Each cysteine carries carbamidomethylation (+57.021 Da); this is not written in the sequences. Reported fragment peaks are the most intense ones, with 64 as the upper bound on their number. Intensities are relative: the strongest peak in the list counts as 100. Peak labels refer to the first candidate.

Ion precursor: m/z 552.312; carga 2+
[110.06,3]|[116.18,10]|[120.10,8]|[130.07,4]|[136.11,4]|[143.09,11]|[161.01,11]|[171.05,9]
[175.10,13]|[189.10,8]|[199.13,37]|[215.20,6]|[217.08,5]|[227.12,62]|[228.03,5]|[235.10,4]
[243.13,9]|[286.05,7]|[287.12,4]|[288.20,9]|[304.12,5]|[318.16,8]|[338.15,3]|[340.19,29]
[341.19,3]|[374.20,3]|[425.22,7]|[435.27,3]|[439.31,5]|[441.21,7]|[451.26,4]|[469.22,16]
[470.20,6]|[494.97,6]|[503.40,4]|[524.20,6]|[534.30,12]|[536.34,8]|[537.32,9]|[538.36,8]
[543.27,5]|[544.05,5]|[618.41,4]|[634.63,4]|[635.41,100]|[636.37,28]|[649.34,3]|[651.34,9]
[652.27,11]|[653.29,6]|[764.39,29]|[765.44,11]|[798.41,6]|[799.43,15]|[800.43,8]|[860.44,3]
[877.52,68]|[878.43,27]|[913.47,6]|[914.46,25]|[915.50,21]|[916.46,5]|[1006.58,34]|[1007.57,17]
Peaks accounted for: {"175.10": "y1 +R", "288.20": "y2 +L", "425.22": "y3 +H", "635.41": "y5 +PL", "318.16": "y5^2", "764.39": "y6 +E", "877.52": "y7 +L", "439.31": "y7^2", "1006.58": "y8 +E", "227.12": "b2 +PE", "340.19": "b3 +L", "469.22": "b4 +E", "618.41": "y5-NH3", "860.44": "y7-NH3", "451.26": "b4-H2O", "798.41": "b7-H2O", "199.13": "a2", "441.21": "a4", "651.34": "a6", "543.27": "precursor-H2O^2", "110.06": "immonium H", "470.20": "b4 iso1", "636.37": "y5 iso1", "765.44": "y6 iso1", "878.43": "y7 iso1", "1007.57": "y8 iso1"}
Hits:
1) PELEPLHLR - 99%
Elemental formula: C50H82N14O14
Share of listed intensity explained: 66%
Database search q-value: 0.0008
Source protein: Titin (TTN, Q8WZ42)
Residues: 1675-1683
Observed mass: 1102.609 Da
Peptide ends: one end was not made by the enzyme
Order taken from the database: P5-L6

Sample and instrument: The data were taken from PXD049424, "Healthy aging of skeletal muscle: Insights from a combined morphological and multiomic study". The analysed material came from Homo sapiens. Recorded for this sample: material: skeletal muscle biopsy; clinical group: healthy (no neuromuscular disorder); extract: whole tissue protein lysate, tryptic digest. Enzymatic digestion was performed using trypsin. Fragmentation: HCD; instrument: Orbitrap Fusion Lumos. Low-resolution MS/MS; allow 0.5 m/z on fragment masses.